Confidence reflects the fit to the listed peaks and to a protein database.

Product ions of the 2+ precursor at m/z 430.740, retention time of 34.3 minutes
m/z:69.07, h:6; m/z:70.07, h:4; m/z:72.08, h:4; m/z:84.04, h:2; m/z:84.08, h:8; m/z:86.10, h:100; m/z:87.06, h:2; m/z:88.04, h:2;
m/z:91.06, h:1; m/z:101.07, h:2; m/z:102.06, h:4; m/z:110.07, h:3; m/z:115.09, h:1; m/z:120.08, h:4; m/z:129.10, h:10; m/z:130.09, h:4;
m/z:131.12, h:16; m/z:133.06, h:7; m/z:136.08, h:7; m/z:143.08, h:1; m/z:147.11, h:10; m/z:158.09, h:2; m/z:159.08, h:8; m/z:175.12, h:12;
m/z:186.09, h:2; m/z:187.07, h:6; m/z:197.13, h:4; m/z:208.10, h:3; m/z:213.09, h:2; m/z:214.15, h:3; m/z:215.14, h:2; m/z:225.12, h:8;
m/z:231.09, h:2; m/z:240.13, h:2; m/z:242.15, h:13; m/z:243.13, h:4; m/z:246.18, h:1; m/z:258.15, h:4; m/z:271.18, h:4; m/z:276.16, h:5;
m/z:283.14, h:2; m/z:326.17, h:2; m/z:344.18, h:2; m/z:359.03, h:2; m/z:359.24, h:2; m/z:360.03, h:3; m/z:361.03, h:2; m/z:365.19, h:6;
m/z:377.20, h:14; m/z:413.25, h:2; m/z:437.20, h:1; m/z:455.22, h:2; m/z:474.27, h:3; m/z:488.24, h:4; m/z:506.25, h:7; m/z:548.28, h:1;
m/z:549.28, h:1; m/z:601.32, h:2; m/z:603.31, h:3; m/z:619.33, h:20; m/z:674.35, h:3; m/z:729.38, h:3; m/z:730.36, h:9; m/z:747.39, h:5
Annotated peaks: 147.11 y1 +K | 276.16 y2 +E | 377.20 y3 +T | 506.25 y4 +E | 619.33 y5 +I | 747.39 y6 +Q | 242.15 b2 +IQ | 129.10 y1-H2O | 130.09 y1-NH3 | 258.15 y2-H2O | 488.24 y4-H2O | 601.32 y5-H2O | 729.38 y6-H2O | 730.36 y6-NH3 | 365.19 y6-H2O^2 | 225.12 b2-NH3 | 214.15 a2 | 326.17 internal-IET-H2O | 344.18 internal-IET | 84.04 imm. E-H2O | 84.08 imm. K-NH3 | 86.10 imm. L/I | 101.07 imm. Q | 102.06 imm. E
Likeliest peptide: IQIETEK [99%]
Mods: none | Formula: C37H65N9O14 | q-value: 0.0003 | Protein match: ATP synthase subunit b (atpF, D8DW39) | Taxon: Segatella baroniae | Measured neutral mass: 859.465 Da | Residues whose order the peaks leave open: none

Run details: The sample under study is from Segatella baroniae B14. Experimental condition: strain: B14; material: cells; medium: M2-B. The protein sample was treated with trypsin for digestion. Tandem mass spectra were obtained on Q Exactive HF by means of HCD fragmentation.